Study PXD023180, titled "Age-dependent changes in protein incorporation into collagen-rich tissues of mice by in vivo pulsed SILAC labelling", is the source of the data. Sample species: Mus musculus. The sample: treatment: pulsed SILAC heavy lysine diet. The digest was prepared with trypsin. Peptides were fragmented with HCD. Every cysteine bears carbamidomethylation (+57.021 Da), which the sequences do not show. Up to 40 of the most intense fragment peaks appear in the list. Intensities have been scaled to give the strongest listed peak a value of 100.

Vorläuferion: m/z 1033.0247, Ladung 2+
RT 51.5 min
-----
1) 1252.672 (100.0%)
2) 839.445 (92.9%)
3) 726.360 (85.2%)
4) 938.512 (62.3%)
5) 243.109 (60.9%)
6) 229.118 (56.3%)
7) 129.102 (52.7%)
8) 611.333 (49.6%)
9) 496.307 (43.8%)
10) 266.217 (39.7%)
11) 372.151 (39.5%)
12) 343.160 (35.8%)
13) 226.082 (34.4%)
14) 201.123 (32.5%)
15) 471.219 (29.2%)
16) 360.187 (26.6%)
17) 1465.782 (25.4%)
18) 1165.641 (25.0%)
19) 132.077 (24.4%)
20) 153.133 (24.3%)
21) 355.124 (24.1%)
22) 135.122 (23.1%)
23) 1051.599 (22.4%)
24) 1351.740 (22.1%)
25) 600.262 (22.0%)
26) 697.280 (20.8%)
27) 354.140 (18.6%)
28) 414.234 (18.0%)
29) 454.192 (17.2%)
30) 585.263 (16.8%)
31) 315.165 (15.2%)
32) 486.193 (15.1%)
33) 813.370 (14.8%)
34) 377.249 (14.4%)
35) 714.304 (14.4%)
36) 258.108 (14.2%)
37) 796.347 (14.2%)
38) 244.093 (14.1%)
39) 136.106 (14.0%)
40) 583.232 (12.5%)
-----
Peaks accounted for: 135.122 = y1-H2O | 136.106 = y1-NH3 | 153.133 = y1 | 201.123 = a2 | 226.082 = EN-H2O internal | 229.118 = b2 | 243.109 = NQ internal | 244.093 = EN internal | 258.108 = QE internal | 266.217 = y2 | 315.165 = a3 | 343.160 = b3 | 354.140 = ENQ-H2O internal | 372.151 = ENQ internal | 377.249 = y3-H2O | 414.234 = VSNL internal | 454.192 = b4-NH3 | 471.219 = b4 | 486.193 = NQEN internal | 496.307 = y4 | 583.232 = b5-NH3 | 600.262 = b5 | 611.333 = y5 | 697.280 = b6-NH3 | 714.304 = b6 | 726.360 = y6 | 796.347 = b7-NH3 | 813.370 = b7 | 839.445 = y7 | 938.512 = y8 | 1051.599 = y9 | 1165.641 = y10 | 1252.672 = y11 | 1351.740 = y12 | 1465.782 = y13
Match: VENQENVSNLVIDDTELK[+6.0201] (99%)
PTMs: a heavy SILAC label on K18 | Theoretical neutral mass: 2064.0318 Da | Precursor mass error: +1.5 ppm | Intensity explained: 89% | Cleavages seen: 15 of 17 | Protein: Adenylyl cyclase-associated protein 1 (Cap1, P40124) | Taxon: Mus musculus | Observed mass: 2064.035 Da